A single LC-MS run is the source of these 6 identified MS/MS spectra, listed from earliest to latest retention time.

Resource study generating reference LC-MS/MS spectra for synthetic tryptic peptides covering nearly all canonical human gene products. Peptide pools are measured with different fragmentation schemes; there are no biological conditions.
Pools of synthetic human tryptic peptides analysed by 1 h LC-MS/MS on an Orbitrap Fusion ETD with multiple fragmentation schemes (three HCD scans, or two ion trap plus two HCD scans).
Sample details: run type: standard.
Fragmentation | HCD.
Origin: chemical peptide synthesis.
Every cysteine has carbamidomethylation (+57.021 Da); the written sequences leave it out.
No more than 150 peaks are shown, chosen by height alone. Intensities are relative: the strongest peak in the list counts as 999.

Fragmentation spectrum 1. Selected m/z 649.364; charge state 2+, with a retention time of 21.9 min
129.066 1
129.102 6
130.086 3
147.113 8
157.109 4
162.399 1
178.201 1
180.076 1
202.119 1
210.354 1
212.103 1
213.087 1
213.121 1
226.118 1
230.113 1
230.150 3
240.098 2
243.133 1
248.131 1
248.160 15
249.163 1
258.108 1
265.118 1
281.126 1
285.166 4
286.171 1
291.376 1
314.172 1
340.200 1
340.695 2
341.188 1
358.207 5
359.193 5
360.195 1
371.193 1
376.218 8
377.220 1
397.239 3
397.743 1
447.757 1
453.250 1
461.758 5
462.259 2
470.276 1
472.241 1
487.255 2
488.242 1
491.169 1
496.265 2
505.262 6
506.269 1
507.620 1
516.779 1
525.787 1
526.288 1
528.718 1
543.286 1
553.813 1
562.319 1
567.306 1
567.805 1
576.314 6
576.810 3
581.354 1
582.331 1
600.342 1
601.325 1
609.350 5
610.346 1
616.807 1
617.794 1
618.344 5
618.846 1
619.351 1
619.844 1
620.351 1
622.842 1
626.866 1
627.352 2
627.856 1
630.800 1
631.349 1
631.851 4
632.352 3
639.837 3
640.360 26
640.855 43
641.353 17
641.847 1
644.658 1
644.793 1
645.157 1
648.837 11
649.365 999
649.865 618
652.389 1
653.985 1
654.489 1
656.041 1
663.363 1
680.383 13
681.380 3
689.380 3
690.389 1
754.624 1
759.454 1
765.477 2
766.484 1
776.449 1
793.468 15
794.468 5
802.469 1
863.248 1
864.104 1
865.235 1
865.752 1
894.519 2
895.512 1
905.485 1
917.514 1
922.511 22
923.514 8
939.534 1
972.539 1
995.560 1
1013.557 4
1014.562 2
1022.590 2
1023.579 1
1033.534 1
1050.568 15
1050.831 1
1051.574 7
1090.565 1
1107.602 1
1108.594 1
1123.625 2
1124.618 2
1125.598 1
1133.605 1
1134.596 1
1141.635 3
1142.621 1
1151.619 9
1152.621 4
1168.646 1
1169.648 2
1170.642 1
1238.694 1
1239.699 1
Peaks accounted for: 147.11 (y1); 248.16 (y2); 376.22 (y3); 505.26 (y4); 618.34 (y5); 689.38 (y6); 802.47 (y7); 1013.56 (y9); 1141.64 (y10); 285.17 (b2); 496.27 (b4); 609.35 (b5); 680.38 (b6); 340.70 (b6 2+); 793.47 (b7); 397.24 (b7 2+); 922.51 (b8); 461.76 (b8 2+); 1050.57 (b9); 525.79 (b9 2+); 1151.62 (b10); 576.31 (b10 2+); 129.10 (y1-H2O); 130.09 (y1-NH3); 230.15 (y2-H2O); 358.21 (y3-H2O); 359.19 (y3-NH3); 487.26 (y4-H2O); 600.34 (y5-H2O); 601.33 (y5-NH3); 995.56 (y9-H2O); 663.36 (b6-NH3); 776.45 (b7-NH3); 905.49 (b8-NH3); 453.25 (b8-NH3 2+); 1033.53 (b9-NH3); 516.78 (b9-H2O 2+); 1133.61 (b10-H2O); 567.31 (b10-H2O 2+); 567.81 (b10-NH3 2+); 581.35 (a5); 652.39 (a6); 765.48 (a7); 894.52 (a8); 1123.63 (a10); 640.36 (parent-H2O 2+); 640.86 (parent-NH3 2+); 649.37 (parent 2+); 202.12 (QT-CO internal); 212.10 (PN internal); 226.12 (QP internal); 230.11 (QT internal); 240.10 (EQ-H2O internal); 243.13 (LE internal); 258.11 (EQ internal); 314.17 (ALE internal); 371.19 (LEQ internal); 472.24 (LEQT internal); 249.16 (y2 isotope); 286.17 (b2 isotope); 360.20 (y3-NH3 isotope); 377.22 (y3 isotope); 397.74 (b7 2+ isotope); 462.26 (b8 2+ isotope); 506.27 (y4 isotope); 526.29 (b9 2+ isotope); 576.81 (b10 2+ isotope); 619.35 (y5 isotope); 620.35 (y5 2nd isotope); 641.35 (parent-NH3 2+ isotope); 649.87 (parent 2+ isotope); 681.38 (b6 isotope); 690.39 (y6 isotope); 766.48 (a7 isotope); 794.47 (b7 isotope); 923.51 (b8 isotope); 1014.56 (y9 isotope); 1051.57 (b9 isotope); 1152.62 (b10 isotope)
Rank 1: RQPNLALEQTK
ID confidence: 0.99
Modifications: none; Chemical formula: C55H96N18O18; Intensity explained: 96%; Cleavages seen: 9 of 10

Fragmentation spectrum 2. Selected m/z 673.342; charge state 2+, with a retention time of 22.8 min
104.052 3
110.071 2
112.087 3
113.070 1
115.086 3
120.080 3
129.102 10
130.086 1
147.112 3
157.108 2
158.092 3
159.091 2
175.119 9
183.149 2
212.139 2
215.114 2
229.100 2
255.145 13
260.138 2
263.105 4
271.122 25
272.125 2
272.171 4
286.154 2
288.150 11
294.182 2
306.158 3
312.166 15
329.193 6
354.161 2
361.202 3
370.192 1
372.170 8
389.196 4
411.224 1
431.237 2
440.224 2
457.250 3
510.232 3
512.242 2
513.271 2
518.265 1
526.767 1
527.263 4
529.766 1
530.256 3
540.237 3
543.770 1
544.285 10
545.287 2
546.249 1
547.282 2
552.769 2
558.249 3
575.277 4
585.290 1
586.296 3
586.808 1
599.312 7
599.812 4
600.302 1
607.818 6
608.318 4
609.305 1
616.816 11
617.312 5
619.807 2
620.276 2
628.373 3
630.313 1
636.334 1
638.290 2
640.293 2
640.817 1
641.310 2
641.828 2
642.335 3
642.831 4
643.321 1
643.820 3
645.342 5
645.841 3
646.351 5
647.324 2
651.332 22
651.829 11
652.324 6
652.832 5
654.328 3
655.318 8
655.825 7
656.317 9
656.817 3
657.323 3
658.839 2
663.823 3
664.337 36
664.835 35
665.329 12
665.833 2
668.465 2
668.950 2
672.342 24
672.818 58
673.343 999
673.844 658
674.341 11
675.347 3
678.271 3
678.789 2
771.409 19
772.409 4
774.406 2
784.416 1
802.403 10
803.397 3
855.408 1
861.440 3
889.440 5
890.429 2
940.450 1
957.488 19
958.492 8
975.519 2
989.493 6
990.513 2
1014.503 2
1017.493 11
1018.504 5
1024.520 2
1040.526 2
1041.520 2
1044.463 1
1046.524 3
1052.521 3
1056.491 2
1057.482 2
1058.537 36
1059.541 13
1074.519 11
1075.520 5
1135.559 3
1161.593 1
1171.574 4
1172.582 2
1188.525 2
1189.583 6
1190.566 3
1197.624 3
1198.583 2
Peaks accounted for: 175.12 (y1); 272.17 (y2); 329.19 (y3); 457.25 (y4); 544.29 (y5); 771.41 (y7); 957.49 (y8); 1058.54 (y9); 529.77 (y9 2+); 607.82 (y10 2+); 288.15 (b2); 389.20 (b3); 575.28 (b4); 802.40 (b6); 889.44 (b7); 1017.49 (b8); 1074.52 (b9); 1171.57 (b10); 586.30 (b10 2+); 157.11 (y1-H2O); 158.09 (y1-NH3); 255.15 (y2-NH3); 312.17 (y3-NH3); 440.22 (y4-NH3); 527.26 (y5-NH3); 654.33 (y6-H2O); 655.32 (y6-NH3); 940.45 (y8-NH3); 1040.53 (y9-H2O); 1197.62 (y10-NH3); 599.31 (y10-NH3 2+); 271.12 (b2-NH3); 372.17 (b3-NH3); 558.25 (b4-NH3); 1056.49 (b9-H2O); 1057.48 (b9-NH3); 361.20 (a3); 547.28 (a4); 774.41 (a6); 861.44 (a7); 989.49 (a8); 1046.52 (a9); 664.34 (parent-H2O 2+); 673.34 (parent 2+); 286.15 (WV internal); 104.05 (immonium M); 112.09 (immonium R-NH3); 159.09 (immonium W); 272.13 (b2-NH3 isotope); 545.29 (y5 isotope); 599.81 (y10-NH3 2+ isotope); 608.32 (y10 2+ isotope); 664.84 (parent-H2O 2+ isotope); 673.84 (parent 2+ isotope); 674.34 (parent 2+ 2nd isotope); 772.41 (y7 isotope); 958.49 (y8 isotope); 1018.50 (b8 isotope); 1059.54 (y9 isotope); 1075.52 (b9 isotope); 1172.58 (b10 isotope)
Rank 1: MRTWVQSQGPR
ID confidence: 0.99
Modifications: none; Chemical formula: C57H92N20O16S; Intensity explained: 86%; Cleavages seen: 9 of 10

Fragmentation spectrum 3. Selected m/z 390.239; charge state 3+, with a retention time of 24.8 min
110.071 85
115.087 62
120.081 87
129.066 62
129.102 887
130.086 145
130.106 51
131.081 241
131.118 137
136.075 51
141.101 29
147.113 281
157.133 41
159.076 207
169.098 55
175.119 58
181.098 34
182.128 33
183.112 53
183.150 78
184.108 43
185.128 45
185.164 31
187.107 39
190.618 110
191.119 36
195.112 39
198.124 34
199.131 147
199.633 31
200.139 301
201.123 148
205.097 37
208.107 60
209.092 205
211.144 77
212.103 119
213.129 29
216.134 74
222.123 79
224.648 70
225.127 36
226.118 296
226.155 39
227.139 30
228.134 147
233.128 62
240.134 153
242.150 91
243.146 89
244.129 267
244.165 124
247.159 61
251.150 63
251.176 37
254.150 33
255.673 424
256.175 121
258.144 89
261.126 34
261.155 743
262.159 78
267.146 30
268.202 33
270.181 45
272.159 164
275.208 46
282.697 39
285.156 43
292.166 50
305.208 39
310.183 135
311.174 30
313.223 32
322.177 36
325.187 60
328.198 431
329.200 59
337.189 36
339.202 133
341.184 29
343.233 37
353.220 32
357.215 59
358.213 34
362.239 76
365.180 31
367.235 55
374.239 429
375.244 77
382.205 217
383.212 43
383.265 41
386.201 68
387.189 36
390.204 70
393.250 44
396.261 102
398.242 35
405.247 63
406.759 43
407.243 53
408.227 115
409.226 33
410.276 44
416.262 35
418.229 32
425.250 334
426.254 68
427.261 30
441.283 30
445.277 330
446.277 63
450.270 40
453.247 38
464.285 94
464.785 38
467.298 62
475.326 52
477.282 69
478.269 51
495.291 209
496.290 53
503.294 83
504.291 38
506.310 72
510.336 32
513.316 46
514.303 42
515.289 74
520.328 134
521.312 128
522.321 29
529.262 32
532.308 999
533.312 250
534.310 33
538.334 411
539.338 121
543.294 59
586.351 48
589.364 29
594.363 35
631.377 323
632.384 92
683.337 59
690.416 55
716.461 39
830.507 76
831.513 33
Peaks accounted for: 147.11 (y1); 261.16 (y2); 131.08 (y2 2+); 374.24 (y3); 445.28 (y4); 532.31 (y5); 631.38 (y6); 200.14 (b2); 328.20 (b3); 425.25 (b4); 213.13 (b4 2+); 538.33 (b5); 398.24 (b8 2+); 129.10 (y1-H2O); 130.09 (y1-NH3); 243.15 (y2-H2O); 244.13 (y2-NH3); 357.22 (y3-NH3); 514.30 (y5-H2O); 258.14 (y5-NH3 2+); 182.13 (b2-H2O); 183.11 (b2-NH3); 311.17 (b3-NH3); 407.24 (b4-H2O); 408.23 (b4-NH3); 520.33 (b5-H2O); 521.31 (b5-NH3); 503.29 (b10-NH3 2+); 510.34 (a5); 157.13 (AL-CO internal); 159.08 (SA internal); 169.10 (VS-H2O internal); 183.15 (PL-CO internal); 185.13 (AL internal); 187.11 (VS internal); 198.12 (QP-CO internal); 211.14 (PL internal); 226.12 (QP internal); 228.13 (LN internal); 254.15 (SAL-H2O internal); 272.16 (SAL internal); 339.20 (QPL internal); 386.20 (SALN internal); 467.30 (KQPL internal); 130.11 (y1-H2O isotope); 262.16 (y2 isotope); 329.20 (b3 isotope); 375.24 (y3 isotope); 409.23 (b4-NH3 isotope); 426.25 (b4 isotope); 427.26 (b4 2nd isotope); 446.28 (y4 isotope); 533.31 (y5 isotope); 534.31 (y5 2nd isotope); 539.34 (b5 isotope); 632.38 (y6 isotope)
Rank 1: AKQPLVSALNK
ID confidence: 0.99
Modifications: none; Chemical formula: C52H93N15O15; Intensity explained: 61%; Cleavages seen: 9 of 10

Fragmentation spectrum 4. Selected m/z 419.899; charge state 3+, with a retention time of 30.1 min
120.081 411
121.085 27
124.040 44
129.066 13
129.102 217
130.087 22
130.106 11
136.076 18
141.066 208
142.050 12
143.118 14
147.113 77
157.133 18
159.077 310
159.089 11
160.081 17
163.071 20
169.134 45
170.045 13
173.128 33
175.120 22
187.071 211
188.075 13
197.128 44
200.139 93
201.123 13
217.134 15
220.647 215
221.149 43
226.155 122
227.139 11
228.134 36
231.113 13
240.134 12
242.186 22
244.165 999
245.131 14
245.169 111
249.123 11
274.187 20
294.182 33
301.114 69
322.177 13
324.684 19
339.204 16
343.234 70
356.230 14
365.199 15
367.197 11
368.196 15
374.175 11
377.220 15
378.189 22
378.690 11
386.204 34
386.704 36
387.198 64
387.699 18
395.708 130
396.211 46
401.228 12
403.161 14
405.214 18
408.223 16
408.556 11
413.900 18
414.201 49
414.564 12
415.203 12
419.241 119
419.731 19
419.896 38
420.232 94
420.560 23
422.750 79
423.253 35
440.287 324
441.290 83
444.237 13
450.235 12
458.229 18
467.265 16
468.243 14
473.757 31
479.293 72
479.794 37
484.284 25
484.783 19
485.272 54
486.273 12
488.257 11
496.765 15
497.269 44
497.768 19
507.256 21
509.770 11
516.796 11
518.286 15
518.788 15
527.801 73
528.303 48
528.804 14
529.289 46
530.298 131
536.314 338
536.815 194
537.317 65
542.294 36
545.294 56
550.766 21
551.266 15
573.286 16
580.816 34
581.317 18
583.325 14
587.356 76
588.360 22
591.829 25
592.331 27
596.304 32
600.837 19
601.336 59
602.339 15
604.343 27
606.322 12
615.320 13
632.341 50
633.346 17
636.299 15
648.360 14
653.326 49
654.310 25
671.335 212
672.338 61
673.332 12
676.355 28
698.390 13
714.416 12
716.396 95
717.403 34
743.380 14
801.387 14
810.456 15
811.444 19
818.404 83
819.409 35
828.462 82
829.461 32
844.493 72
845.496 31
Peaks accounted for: 147.11 (y1); 244.17 (y2); 343.23 (y3); 440.29 (y4); 220.65 (y4 2+); 587.36 (y5); 294.18 (y5 2+); 716.40 (y6); 844.49 (y7); 422.75 (y7 2+); 479.29 (y8 2+); 536.31 (y9 2+); 600.84 (y10 2+); 187.07 (b2); 301.11 (b3); 414.20 (b4); 542.29 (b5); 671.34 (b6); 818.40 (b7); 458.23 (b8 2+); 129.10 (y1-H2O); 130.09 (y1-NH3); 226.16 (y2-H2O); 227.14 (y2-NH3); 698.39 (y6-H2O); 527.80 (y9-NH3 2+); 591.83 (y10-H2O 2+); 653.33 (b6-H2O); 654.31 (b6-NH3); 159.08 (a2); 386.20 (a4); 413.90 (parent-H2O 3+); 419.90 (parent 3+); 169.13 (PV-CO internal); 197.13 (PV internal); 200.14 (NL-CO internal); 217.13 (FP-CO internal); 228.13 (NL internal); 242.19 (LK internal); 245.13 (FP internal); 356.23 (NLK internal); 405.21 (KEF internal); 485.27 (ENLK internal); 120.08 (immonium F); 121.09 (immonium F isotope); 130.11 (y1-H2O isotope); 160.08 (a2 isotope); 188.08 (b2 isotope); 221.15 (y4 2+ isotope); 245.17 (y2 isotope); 415.20 (b4 isotope); 423.25 (y7 2+ isotope); 441.29 (y4 isotope); 479.79 (y8 2+ isotope); 486.27 (ENLK internal isotope); 528.30 (y9-NH3 2+ isotope); 528.80 (y9-NH3 2+ 2nd isotope); 536.82 (y9 2+ isotope); 537.32 (y9 2+ 2nd isotope); 588.36 (y5 isotope); 592.33 (y10-H2O 2+ isotope); 672.34 (b6 isotope); 717.40 (y6 isotope); 819.41 (b7 isotope); 845.50 (y7 isotope)
Rank 1: GENLKEFPVPK
ID confidence: 0.99
Modifications: none; Chemical formula: C58H92N14O17; Intensity explained: 71%; Cleavages seen: 10 of 10

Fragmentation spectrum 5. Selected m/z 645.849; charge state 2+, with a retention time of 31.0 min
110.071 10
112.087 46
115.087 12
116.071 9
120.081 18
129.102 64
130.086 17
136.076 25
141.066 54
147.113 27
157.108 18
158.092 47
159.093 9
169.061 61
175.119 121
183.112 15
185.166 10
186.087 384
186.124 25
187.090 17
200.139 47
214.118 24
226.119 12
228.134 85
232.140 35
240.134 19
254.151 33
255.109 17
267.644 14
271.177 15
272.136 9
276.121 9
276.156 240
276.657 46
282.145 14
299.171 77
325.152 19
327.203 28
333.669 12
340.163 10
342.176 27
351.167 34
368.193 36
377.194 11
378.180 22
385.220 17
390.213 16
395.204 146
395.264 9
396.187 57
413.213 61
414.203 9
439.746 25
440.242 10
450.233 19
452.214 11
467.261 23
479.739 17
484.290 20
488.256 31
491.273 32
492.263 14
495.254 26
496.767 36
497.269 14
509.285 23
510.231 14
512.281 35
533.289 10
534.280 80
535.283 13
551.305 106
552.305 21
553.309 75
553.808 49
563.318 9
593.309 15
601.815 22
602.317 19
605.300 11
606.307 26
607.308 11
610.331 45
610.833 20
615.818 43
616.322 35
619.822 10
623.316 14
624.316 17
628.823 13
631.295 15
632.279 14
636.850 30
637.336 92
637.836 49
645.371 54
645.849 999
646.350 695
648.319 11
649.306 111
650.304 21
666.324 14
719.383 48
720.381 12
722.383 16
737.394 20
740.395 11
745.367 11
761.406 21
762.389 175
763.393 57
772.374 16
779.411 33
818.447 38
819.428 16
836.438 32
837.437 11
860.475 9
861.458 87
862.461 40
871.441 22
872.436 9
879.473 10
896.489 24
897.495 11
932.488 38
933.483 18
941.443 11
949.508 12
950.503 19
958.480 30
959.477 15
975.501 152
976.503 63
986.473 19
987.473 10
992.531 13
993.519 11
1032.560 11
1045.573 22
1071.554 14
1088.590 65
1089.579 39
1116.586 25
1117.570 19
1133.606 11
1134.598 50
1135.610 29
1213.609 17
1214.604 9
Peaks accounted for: 175.12 (y1); 232.14 (y2); 395.20 (y3); 551.31 (y4); 666.32 (y5); 333.67 (y5 2+); 779.41 (y6); 390.21 (y6 2+); 439.75 (y7 2+); 992.53 (y8); 496.77 (y8 2+); 553.31 (y9 2+); 610.33 (y10 2+); 186.09 (b2); 299.17 (b3); 413.21 (b4); 512.28 (b5); 740.40 (b7); 896.49 (b8); 1116.59 (b10); 157.11 (y1-H2O); 377.19 (y3-H2O); 378.18 (y3-NH3); 534.28 (y4-NH3); 648.32 (y5-H2O); 649.31 (y5-NH3); 325.15 (y5-NH3 2+); 761.41 (y6-H2O); 762.39 (y6-NH3); 860.48 (y7-H2O); 861.46 (y7-NH3); 975.50 (y8-NH3); 488.26 (y8-NH3 2+); 1088.59 (y9-NH3); 601.82 (y10-NH3 2+); 169.06 (b2-NH3); 282.15 (b3-NH3); 396.19 (b4-NH3); 495.25 (b5-NH3); 722.38 (b7-H2O); 879.47 (b8-NH3); 440.24 (b8-NH3 2+); 158.09 (a2); 271.18 (a3); 385.22 (a4); 484.29 (a5); 636.85 (parent-H2O 2+); 637.34 (parent-NH3 2+); 645.85 (parent 2+); 186.12 (NV-CO internal); 200.14 (NL-CO internal); 214.12 (NV internal); 228.13 (NL internal); 272.14 (DR internal); 327.20 (LNV internal); 342.18 (NLN internal); 112.09 (immonium R-NH3); 136.08 (immonium Y); 187.09 (b2 isotope); 497.27 (y8 2+ isotope); 535.28 (y4-NH3 isotope); 552.31 (y4 isotope); 553.81 (y9 2+ isotope); 602.32 (y10-NH3 2+ isotope); 610.83 (y10 2+ isotope); 637.84 (parent-NH3 2+ isotope); 646.35 (parent 2+ isotope); 650.30 (y5-NH3 isotope); 763.39 (y6-NH3 isotope); 862.46 (y7-NH3 isotope); 897.50 (b8 isotope); 976.50 (y8-NH3 isotope)
Rank 1: ANLNVLDRYGR
ID confidence: 0.99
Modifications: none; Chemical formula: C55H91N19O17; Intensity explained: 73%; Cleavages seen: 10 of 10

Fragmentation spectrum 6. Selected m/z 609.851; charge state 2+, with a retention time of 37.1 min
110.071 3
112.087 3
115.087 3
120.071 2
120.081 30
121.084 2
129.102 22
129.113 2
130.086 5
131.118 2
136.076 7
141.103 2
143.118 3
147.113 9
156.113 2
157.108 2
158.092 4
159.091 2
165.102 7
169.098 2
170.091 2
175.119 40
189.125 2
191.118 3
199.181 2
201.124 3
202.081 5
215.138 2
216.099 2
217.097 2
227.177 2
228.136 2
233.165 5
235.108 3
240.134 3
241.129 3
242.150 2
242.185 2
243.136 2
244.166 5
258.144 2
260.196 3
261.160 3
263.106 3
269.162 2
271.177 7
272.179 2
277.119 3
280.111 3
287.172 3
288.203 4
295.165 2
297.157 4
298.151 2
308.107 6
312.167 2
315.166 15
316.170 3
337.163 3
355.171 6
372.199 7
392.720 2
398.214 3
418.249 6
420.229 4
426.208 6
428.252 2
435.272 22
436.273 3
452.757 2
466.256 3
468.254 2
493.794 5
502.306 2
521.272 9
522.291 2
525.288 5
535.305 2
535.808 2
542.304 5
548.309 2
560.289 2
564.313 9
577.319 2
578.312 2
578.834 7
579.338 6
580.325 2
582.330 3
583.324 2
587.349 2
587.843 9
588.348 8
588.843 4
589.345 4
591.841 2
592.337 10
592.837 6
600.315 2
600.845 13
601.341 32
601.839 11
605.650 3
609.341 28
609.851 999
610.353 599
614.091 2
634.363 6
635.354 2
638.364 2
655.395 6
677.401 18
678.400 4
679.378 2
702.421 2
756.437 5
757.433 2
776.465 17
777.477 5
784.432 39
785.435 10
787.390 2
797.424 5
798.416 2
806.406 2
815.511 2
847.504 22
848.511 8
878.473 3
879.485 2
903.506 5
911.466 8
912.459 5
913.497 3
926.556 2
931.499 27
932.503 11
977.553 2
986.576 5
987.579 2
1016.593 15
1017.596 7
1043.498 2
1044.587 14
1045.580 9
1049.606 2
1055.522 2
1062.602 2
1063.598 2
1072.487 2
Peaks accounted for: 175.12 (y1); 288.20 (y2); 435.27 (y3); 564.31 (y4); 677.40 (y5); 776.47 (y6); 847.50 (y7); 502.31 (y8 2+); 216.10 (b3); 372.20 (b4); 542.30 (b6); 655.40 (b7); 784.43 (b8); 392.72 (b8 2+); 931.50 (b9); 466.26 (b9 2+); 1044.59 (b10); 157.11 (y1-H2O); 158.09 (y1-NH3); 271.18 (y2-NH3); 418.25 (y3-NH3); 986.58 (y8-NH3); 493.79 (y8-NH3 2+); 355.17 (b4-NH3); 426.21 (b5-NH3); 638.36 (b7-NH3); 913.50 (b9-H2O); 756.44 (a8); 903.51 (a9); 1016.59 (a10); 600.85 (parent-H2O 2+); 601.34 (parent-NH3 2+); 609.85 (parent 2+); 215.14 (LE-CO internal); 233.17 (FI-CO internal); 243.14 (LE internal); 261.16 (FI internal); 277.12 (EF internal); 112.09 (immonium R-NH3); 120.08 (immonium F); 129.11 (immonium R); 121.08 (immonium F isotope); 272.18 (y2-NH3 isotope); 436.27 (y3 isotope); 601.84 (parent-NH3 2+ isotope); 610.35 (parent 2+ isotope); 678.40 (y5 isotope); 757.43 (a8 isotope); 785.44 (b8 isotope); 848.51 (y7 isotope); 932.50 (b9 isotope); 987.58 (y8-NH3 isotope); 1017.60 (a10 isotope)
Rank 1: GGTRAVLEFIR
ID confidence: 0.99
Modifications: none; Chemical formula: C54H91N17O15; Intensity explained: 85%; Cleavages seen: 8 of 10